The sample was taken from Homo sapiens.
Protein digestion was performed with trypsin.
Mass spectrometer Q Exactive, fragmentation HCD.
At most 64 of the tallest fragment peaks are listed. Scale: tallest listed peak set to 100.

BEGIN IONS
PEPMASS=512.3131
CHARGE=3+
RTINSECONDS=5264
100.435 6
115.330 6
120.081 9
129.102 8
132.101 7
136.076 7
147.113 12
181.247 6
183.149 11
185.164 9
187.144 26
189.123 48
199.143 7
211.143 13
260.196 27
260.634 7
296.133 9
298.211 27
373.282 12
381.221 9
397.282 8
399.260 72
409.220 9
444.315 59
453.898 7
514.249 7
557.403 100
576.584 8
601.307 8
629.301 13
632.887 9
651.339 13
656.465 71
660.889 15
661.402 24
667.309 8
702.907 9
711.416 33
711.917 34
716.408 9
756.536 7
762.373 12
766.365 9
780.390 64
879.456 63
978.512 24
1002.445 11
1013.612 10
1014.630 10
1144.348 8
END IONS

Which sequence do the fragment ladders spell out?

The precursor ion (m/z 512.3131, charge 3+) has a neutral mass of 1533.917 Da.

y fragments, read from the C-terminus, starting with one water and one proton (19.018):
y1 147.113: +128.095 = K
y2 260.196: +113.083 = L/I
y3 373.282: +113.086 = L/I
y4 444.315: +71.033 = A
y5 557.403: +113.088 = L/I
y6 656.465: +99.062 = V
y(n) 1013.612: +357.147 = residues left unassigned
Going from the last y ion to the whole peptide (MH+): 521.31 = residues left unassigned

In the b series, reading runs from the N-terminus and begins at a proton (1.007):
b(n) 409.220: +408.213 = residues left unassigned
b(n) 651.339: +242.119 = possibly E + L/I, or K + N, or N + Q
b(n) 780.390: +129.051 = E
b(n) 879.456: +99.066 = V
b(n) 978.512: +99.056 = V

The complement of y 1013.612 lies 113.10 from b 409.220: L/I
The complement of y 1013.612 lies 129.02 from b 651.339: E

From these steps alone: [gap 408.213]LEEVVLALLK. Each L may be isoleucine.

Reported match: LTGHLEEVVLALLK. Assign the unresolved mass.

The gap of 408.213 is LTGH, calculated 408.212.
The peptide's calculated mass is 1533.913 Da.

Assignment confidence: high
Assigned peaks:
ion	m/z
y5	557.40
y6	656.47
b7	780.39
b8	879.46
y4	444.32
y13++ isotope	711.92
y13++	711.42
y2	260.20
internal-LAL	298.21
y3++	187.14
b9	978.51
y12++	660.89
b6	651.34
b7-H2O	762.37
y1	147.11
y3	373.28
y9	1013.61
internal-TGH	296.13
y13-NH3++	702.91
b4	409.22
a4	381.22
y1-H2O	129.10
internal-VLAL	397.28
internal-VV	199.14